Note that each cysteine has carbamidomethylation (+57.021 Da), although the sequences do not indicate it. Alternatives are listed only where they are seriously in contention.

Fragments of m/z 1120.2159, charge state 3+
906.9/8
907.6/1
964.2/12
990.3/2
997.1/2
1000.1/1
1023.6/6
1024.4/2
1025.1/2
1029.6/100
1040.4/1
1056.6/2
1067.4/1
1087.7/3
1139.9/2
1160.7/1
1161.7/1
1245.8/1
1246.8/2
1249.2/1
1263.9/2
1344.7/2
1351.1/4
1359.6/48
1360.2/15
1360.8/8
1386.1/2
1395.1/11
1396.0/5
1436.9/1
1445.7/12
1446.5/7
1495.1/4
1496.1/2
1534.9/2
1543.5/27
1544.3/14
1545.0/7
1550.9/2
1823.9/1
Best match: CLPVTAPENGKIVSSAMEPDREYHFGQAVR
Confidence: probable
Modifications: only the fixed ones; Molecular formula: C145H228N42O46S2; Monoisotopic mass: 3357.6234 Da; Mass error: +0.7 ppm; Explained intensity: 69%; From protein: Complement factor H (CFH, P08603); Protein positions: 146-175; Taxon: Homo sapiens; Order not fixed by the main ion series: C1-P3, P7-R30
Annotation: {"y_24+++": 906.9, "y_26+++": 964.2, "y_27+++": 997.1, "y_28+++ or b_28+++": 1029.6, "y_19-H2O++": 1087.7, "y_24++": 1359.6, "y_25++": 1395.1, "y_26++": 1445.7, "y_27++": 1495.1, "y_28++ or b_28++": 1543.5}

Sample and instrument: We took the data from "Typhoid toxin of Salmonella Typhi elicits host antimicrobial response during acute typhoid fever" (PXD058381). Species of origin: Homo sapiens. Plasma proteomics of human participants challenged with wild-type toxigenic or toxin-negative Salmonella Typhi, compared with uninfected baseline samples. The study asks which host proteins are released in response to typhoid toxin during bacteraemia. The sample: material: blood plasma, immunodepleted of 14 abundant proteins. The protease used was trypsin. Fragment spectra were generated by CID and measured on LTQ Orbitrap Elite. The fragment scans are low resolution (about ±0.5 m/z).